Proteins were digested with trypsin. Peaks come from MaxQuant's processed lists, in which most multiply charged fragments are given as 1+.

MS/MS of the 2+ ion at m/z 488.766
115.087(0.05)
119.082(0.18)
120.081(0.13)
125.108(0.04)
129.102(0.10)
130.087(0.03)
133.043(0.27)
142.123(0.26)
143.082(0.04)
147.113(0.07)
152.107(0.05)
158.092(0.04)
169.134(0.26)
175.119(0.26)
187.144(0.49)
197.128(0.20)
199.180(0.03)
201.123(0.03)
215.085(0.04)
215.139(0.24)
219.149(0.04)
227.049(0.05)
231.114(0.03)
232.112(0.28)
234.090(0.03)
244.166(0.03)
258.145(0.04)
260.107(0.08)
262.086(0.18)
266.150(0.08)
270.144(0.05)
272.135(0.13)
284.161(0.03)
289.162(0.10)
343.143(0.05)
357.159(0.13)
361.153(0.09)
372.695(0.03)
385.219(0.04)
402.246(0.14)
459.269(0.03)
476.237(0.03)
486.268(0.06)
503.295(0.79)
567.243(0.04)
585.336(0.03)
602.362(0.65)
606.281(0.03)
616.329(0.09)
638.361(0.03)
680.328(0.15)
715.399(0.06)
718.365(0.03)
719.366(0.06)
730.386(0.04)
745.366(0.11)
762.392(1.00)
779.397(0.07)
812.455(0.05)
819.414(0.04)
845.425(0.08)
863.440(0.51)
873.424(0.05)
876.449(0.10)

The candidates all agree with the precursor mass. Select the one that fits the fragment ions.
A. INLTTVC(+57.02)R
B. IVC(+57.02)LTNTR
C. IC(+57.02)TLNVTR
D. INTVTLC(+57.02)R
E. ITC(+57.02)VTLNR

Answer: E
How many b and y ions does each candidate match? 2 for A, 3 for B, 3 for C, 2 for D and 8 for E.

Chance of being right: 99%
Annotated peaks: 175.119 is y1, 289.162 is y2, 402.246 is y3, 503.295 is y4, 602.362 is y5, 762.392 is y6, 863.440 is y7, 215.139 is b2, 158.092 is y1-NH3, 272.135 is y2-NH3, 385.219 is y3-NH3, 486.268 is y4-NH3, 585.336 is y5-NH3, 745.366 is y6-NH3, 372.695 is y6-H2O++, 845.425 is y7-H2O, 197.128 is b2-H2O, 357.159 is b3-H2O, 187.144 is a2, 201.123 is internal VT, 232.112 is internal C(+57.02)V-CO, 234.090 is internal TC(+57.02)-CO, 260.107 is internal C(+57.02)V, 262.086 is internal TC(+57.02), 343.143 is internal TC(+57.02)V-H2O, 361.153 is internal TC(+57.02)V, 133.043 is immonium C(cam)